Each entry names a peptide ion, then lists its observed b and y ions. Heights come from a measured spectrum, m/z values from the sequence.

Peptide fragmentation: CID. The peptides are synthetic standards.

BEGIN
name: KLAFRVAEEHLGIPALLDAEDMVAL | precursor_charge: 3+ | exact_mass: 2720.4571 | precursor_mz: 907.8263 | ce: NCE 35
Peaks
591.325 (rel. 61) b(10)++
647.867 (rel. 91) b(11)++
676.378 (rel. 30) b(12)++
677.317 (rel. 61) y(6)
732.920 (rel. 515) b(13)++
786.498 (rel. 61) b(7)
816.965 (rel. 91) b(15)++
873.507 (rel. 242) b(16)++
930.049 (rel. 364) b(17)++
987.562 (rel. 273) b(18)++
1023.081 (rel. 121) b(19)++
1087.602 (rel. 212) b(20)++
1089.550 (rel. 30) y(10)
1145.115 (rel. 757) b(21)++
1205.128 (rel. 30) y(22)++
1210.636 (rel. 1000) b(22)++
1240.646 (rel. 61) y(23)++
1257.640 (rel. 212) y(12)
1260.170 (rel. 848) b(23)++
1295.688 (rel. 182) b(24)++
1297.188 (rel. 151) y(24)++
END

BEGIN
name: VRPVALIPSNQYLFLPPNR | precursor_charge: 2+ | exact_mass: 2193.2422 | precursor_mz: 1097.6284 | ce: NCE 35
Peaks
353.230 (rel. 61) b(3)
386.215 (rel. 31) y(3)
452.298 (rel. 41) b(4)
467.298 (rel. 71) b(9)++
483.267 (rel. 245) y(4)
523.335 (rel. 92) b(5)
524.319 (rel. 31) b(10)++
574.317 (rel. 51) y(9)++
588.348 (rel. 20) b(11)++
596.352 (rel. 133) y(5)
631.338 (rel. 20) y(10)++
636.419 (rel. 163) b(6)
669.880 (rel. 51) b(12)++
674.854 (rel. 20) y(11)++
723.380 (rel. 41) y(12)++
726.422 (rel. 41) b(13)++
743.420 (rel. 92) y(6)
749.503 (rel. 204) b(7)
779.922 (rel. 31) y(13)++
836.464 (rel. 41) y(14)++
846.556 (rel. 51) b(8)
856.504 (rel. 122) y(7)
871.983 (rel. 20) y(15)++
921.517 (rel. 20) y(16)++
933.588 (rel. 31) b(9)
953.551 (rel. 41) b(17)++
970.044 (rel. 92) y(17)++
1010.573 (rel. 71) b(18)++
1019.567 (rel. 102) y(8)
1047.631 (rel. 153) b(10)
1147.626 (rel. 92) y(9)
1175.690 (rel. 71) b(11)
1261.669 (rel. 41) y(10)
1338.753 (rel. 51) b(12)
1348.701 (rel. 41) y(11)
1445.754 (rel. 1000) y(12)
1451.837 (rel. 41) b(13)
1558.838 (rel. 173) y(13)
1598.905 (rel. 92) b(14)
1671.922 (rel. 82) y(14)
1711.989 (rel. 531) b(15)
1742.959 (rel. 61) y(15)
1809.042 (rel. 20) b(16)
1939.080 (rel. 377) y(17)
END

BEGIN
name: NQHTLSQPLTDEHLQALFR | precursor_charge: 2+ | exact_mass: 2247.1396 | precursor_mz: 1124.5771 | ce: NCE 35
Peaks
322.187 (rel. 10) y(2)
380.168 (rel. 30) b(3)
435.271 (rel. 40) y(3)
481.215 (rel. 50) b(4)
506.309 (rel. 70) y(4)
594.299 (rel. 90) b(5)
634.367 (rel. 90) y(5)
671.859 (rel. 30) y(11)++
681.331 (rel. 70) b(6)
720.386 (rel. 20) y(12)++
747.451 (rel. 80) y(6)
784.415 (rel. 30) y(13)++
807.897 (rel. 20) b(14)++
809.390 (rel. 200) b(7)
827.931 (rel. 60) y(14)++
871.926 (rel. 20) b(15)++
884.510 (rel. 150) y(7)
906.443 (rel. 50) b(8)
907.445 (rel. 10) b(16)++
934.997 (rel. 60) y(16)++
963.987 (rel. 40) b(17)++
1003.526 (rel. 450) y(17)++
1013.553 (rel. 380) y(8)
1019.527 (rel. 120) b(9)
1037.521 (rel. 20) b(18)++
1067.556 (rel. 60) y(18)++
1128.580 (rel. 30) y(9)
1229.627 (rel. 170) y(10)
1235.601 (rel. 140) b(11)
1342.711 (rel. 40) y(11)
1364.644 (rel. 30) b(12)
1439.764 (rel. 1000) y(12)
1501.703 (rel. 50) b(13)
1567.823 (rel. 110) y(13)
1614.787 (rel. 40) b(14)
1654.855 (rel. 280) y(14)
1742.846 (rel. 60) b(15)
1767.939 (rel. 100) y(15)
1813.883 (rel. 40) b(16)
1868.986 (rel. 90) y(16)
1926.967 (rel. 10) b(17)
END

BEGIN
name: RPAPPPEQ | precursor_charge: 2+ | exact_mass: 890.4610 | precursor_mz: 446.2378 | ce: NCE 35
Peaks
147.076 (rel. 310) y(1)
211.629 (rel. 20) b(4)++
254.161 (rel. 870) b(2)
260.156 (rel. 90) b(5)++
276.119 (rel. 10) y(2)
308.682 (rel. 70) b(6)++
325.198 (rel. 650) b(3)
373.172 (rel. 130) y(3)
422.251 (rel. 170) b(4)
470.225 (rel. 160) y(4)
519.304 (rel. 90) b(5)
567.277 (rel. 500) y(5)
616.357 (rel. 20) b(6)
638.314 (rel. 590) y(6)
745.399 (rel. 1000) b(7)
END

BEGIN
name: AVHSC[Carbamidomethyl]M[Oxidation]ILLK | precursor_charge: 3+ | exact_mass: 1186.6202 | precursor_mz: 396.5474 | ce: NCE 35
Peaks
147.113 (rel. 163) y(1)
171.113 (rel. 47) b(2)
187.144 (rel. 23) y(3)++
243.686 (rel. 47) y(4)++
260.197 (rel. 302) y(2)
278.121 (rel. 70) b(5)++
308.172 (rel. 70) b(3)
317.204 (rel. 93) y(5)++
351.639 (rel. 535) b(6)++
373.281 (rel. 1000) y(3)
408.181 (rel. 209) b(7)++
440.735 (rel. 70) y(7)++
464.723 (rel. 349) b(8)++
486.365 (rel. 698) y(4)
509.265 (rel. 372) y(8)++
521.265 (rel. 116) b(9)++
555.234 (rel. 116) b(5)
558.799 (rel. 256) y(9)++
633.400 (rel. 93) y(5)
702.270 (rel. 302) b(6)
815.354 (rel. 140) b(7)
928.438 (rel. 93) b(8)
END

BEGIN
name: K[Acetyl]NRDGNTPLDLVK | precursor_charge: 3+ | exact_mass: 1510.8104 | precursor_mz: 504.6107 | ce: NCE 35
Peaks
147.113 (rel. 10) y(1)
246.181 (rel. 10) y(2)
278.646 (rel. 20) b(4)++
285.156 (rel. 20) b(2)
307.156 (rel. 20) b(5)++
342.718 (rel. 560) y(6)++
359.265 (rel. 90) y(3)
364.178 (rel. 110) b(6)++
393.242 (rel. 150) y(7)++
414.702 (rel. 730) b(7)++
441.257 (rel. 100) b(3)
463.228 (rel. 10) b(8)++
474.292 (rel. 30) y(4)
478.774 (rel. 20) y(9)++
519.770 (rel. 10) b(9)++
556.284 (rel. 70) b(4)
577.283 (rel. 60) b(10)++
587.376 (rel. 60) y(5)
613.305 (rel. 40) b(5)
614.338 (rel. 50) y(11)++
633.826 (rel. 20) b(11)++
671.360 (rel. 30) y(12)++
683.360 (rel. 30) b(12)++
684.429 (rel. 1000) y(6)
727.348 (rel. 130) b(6)
785.477 (rel. 60) y(7)
828.396 (rel. 140) b(7)
END

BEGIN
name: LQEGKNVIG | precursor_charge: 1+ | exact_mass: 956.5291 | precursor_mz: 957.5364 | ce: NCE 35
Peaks
371.193 (rel. 20) b(3)
428.214 (rel. 20) b(4)
530.330 (rel. 10) y(5)
556.309 (rel. 110) b(5)
587.351 (rel. 60) y(6)
670.352 (rel. 100) b(6)
716.394 (rel. 120) y(7)
769.420 (rel. 640) b(7)
882.504 (rel. 1000) b(8)
END

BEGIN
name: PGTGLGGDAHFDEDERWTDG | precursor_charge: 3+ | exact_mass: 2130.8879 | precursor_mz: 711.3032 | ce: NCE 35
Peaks
256.129 (rel. 38) b(3)
292.114 (rel. 13) y(3)
313.151 (rel. 38) b(4)
382.172 (rel. 26) y(6)++
426.235 (rel. 115) b(5)
432.204 (rel. 179) b(10)++
439.686 (rel. 26) y(7)++
478.193 (rel. 38) y(4)
483.256 (rel. 51) b(6)
504.207 (rel. 13) y(8)++
505.738 (rel. 51) b(11)++
540.278 (rel. 38) b(7)
561.720 (rel. 38) y(9)++
563.252 (rel. 192) b(12)++
627.773 (rel. 141) b(13)++
634.294 (rel. 103) y(5)
635.255 (rel. 115) y(10)++
655.305 (rel. 910) b(8)
685.286 (rel. 333) b(14)++
703.784 (rel. 128) y(11)++
726.342 (rel. 38) b(9)
739.303 (rel. 974) y(12)++
749.808 (rel. 51) b(15)++
763.337 (rel. 346) y(6)
796.816 (rel. 26) y(13)++
825.327 (rel. 167) y(14)++
827.858 (rel. 103) b(16)++
853.838 (rel. 1000) y(15)++
863.401 (rel. 103) b(10)
878.364 (rel. 141) y(7)
910.380 (rel. 192) y(16)++
920.898 (rel. 64) b(17)++
938.890 (rel. 513) y(17)++
971.422 (rel. 205) b(18)++
989.414 (rel. 539) y(18)++
1007.406 (rel. 128) y(8)
1010.469 (rel. 26) b(11)
1017.925 (rel. 474) y(19)++
1028.935 (rel. 13) b(19)++
1122.433 (rel. 244) y(9)
1254.539 (rel. 13) b(13)
1269.502 (rel. 192) y(10)
END

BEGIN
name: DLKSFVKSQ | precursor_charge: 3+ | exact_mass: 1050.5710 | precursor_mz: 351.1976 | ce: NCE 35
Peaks
147.076 (rel. 40) y(1)
222.626 (rel. 70) b(4)++
229.118 (rel. 220) b(2)
231.140 (rel. 190) y(4)++
234.108 (rel. 90) y(2)
296.160 (rel. 70) b(5)++
304.674 (rel. 60) y(5)++
362.203 (rel. 820) y(3)
409.742 (rel. 30) b(7)++
412.237 (rel. 1000) y(7)++
444.245 (rel. 90) b(4)
453.258 (rel. 80) b(8)++
461.272 (rel. 490) y(4)
468.779 (rel. 50) y(8)++
591.314 (rel. 300) b(5)
690.382 (rel. 20) b(6)
695.372 (rel. 20) y(6)
END

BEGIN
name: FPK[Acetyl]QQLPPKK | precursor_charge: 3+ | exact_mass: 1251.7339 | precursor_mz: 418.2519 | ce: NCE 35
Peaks
147.113 (rel. 10) y(1)
235.160 (rel. 100) y(4)++
245.128 (rel. 10) b(2)
272.150 (rel. 40) b(4)++
336.179 (rel. 170) b(5)++
372.261 (rel. 60) y(3)
392.721 (rel. 90) b(6)++
469.313 (rel. 1000) y(4)
504.814 (rel. 80) y(8)++
543.293 (rel. 60) b(4)
553.340 (rel. 90) y(9)++
553.821 (rel. 50) b(9)++
582.397 (rel. 50) y(5)
671.351 (rel. 530) b(5)
784.435 (rel. 60) b(6)
END

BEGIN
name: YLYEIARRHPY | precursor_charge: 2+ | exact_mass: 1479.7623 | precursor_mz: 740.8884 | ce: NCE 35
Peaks
277.155 (rel. 60) b(2)
279.134 (rel. 230) y(2)
416.193 (rel. 70) y(3)
440.218 (rel. 30) b(3)
455.245 (rel. 20) b(7)++
456.762 (rel. 260) y(7)++
521.283 (rel. 40) y(8)++
533.296 (rel. 150) b(8)++
569.261 (rel. 50) b(4)
572.294 (rel. 240) y(4)
601.825 (rel. 370) b(9)++
602.815 (rel. 80) y(9)++
650.352 (rel. 110) b(10)++
659.357 (rel. 1000) y(10)++
682.345 (rel. 20) b(5)
728.395 (rel. 10) y(5)
753.382 (rel. 10) b(6)
799.432 (rel. 20) y(6)
909.483 (rel. 160) b(7)
912.516 (rel. 20) y(7)
1065.584 (rel. 290) b(8)
1204.622 (rel. 20) y(9)
END

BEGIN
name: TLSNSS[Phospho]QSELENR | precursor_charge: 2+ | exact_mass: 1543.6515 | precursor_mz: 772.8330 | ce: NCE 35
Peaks
289.162 (rel. 390) y(2)
302.171 (rel. 50) b(3)
374.185 (rel. 10) y(6)++
416.214 (rel. 120) b(4)
418.204 (rel. 550) y(3)
438.215 (rel. 30) y(7)++
503.246 (rel. 70) b(5)
521.714 (rel. 30) y(8)++
531.289 (rel. 680) y(4)
565.230 (rel. 70) y(9)++
622.251 (rel. 80) y(10)++
660.331 (rel. 200) y(5)
665.767 (rel. 1000) y(11)++
670.244 (rel. 30) b(6)
722.309 (rel. 50) y(12)++
747.363 (rel. 460) y(6)
798.303 (rel. 40) b(7)
875.422 (rel. 90) y(7)
885.335 (rel. 10) b(8)
1014.378 (rel. 210) b(9)
1042.420 (rel. 150) y(8)
1127.462 (rel. 140) b(10)
1129.452 (rel. 160) y(9)
1243.495 (rel. 100) y(10)
1256.504 (rel. 110) b(11)
1330.527 (rel. 180) y(11)
1370.547 (rel. 40) b(12)
END

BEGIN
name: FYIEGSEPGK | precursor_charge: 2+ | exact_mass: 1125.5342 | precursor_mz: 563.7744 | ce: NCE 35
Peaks
301.187 (rel. 220) y(3)
311.139 (rel. 520) b(2)
408.709 (rel. 70) y(8)++
424.223 (rel. 140) b(3)
430.230 (rel. 40) y(4)
490.240 (rel. 20) y(9)++
517.262 (rel. 50) y(5)
553.266 (rel. 170) b(4)
574.283 (rel. 360) y(6)
610.287 (rel. 20) b(5)
697.319 (rel. 30) b(6)
703.326 (rel. 550) y(7)
816.410 (rel. 1000) y(8)
826.362 (rel. 130) b(7)
979.473 (rel. 30) y(9)
980.436 (rel. 20) b(9)
END

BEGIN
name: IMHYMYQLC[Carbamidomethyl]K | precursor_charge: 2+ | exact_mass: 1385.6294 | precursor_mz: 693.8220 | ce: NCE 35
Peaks
307.143 (rel. 30) y(2)
382.191 (rel. 100) b(3)
420.228 (rel. 30) y(3)
545.254 (rel. 40) b(4)
548.286 (rel. 30) y(4)
571.760 (rel. 1000) y(8)++
637.280 (rel. 120) y(9)++
676.295 (rel. 160) b(5)
711.349 (rel. 70) y(5)
839.358 (rel. 30) b(6)
842.390 (rel. 130) y(6)
967.416 (rel. 30) b(7)
1005.453 (rel. 200) y(7)
1080.500 (rel. 30) b(8)
1142.512 (rel. 60) y(8)
1240.531 (rel. 20) b(9)
END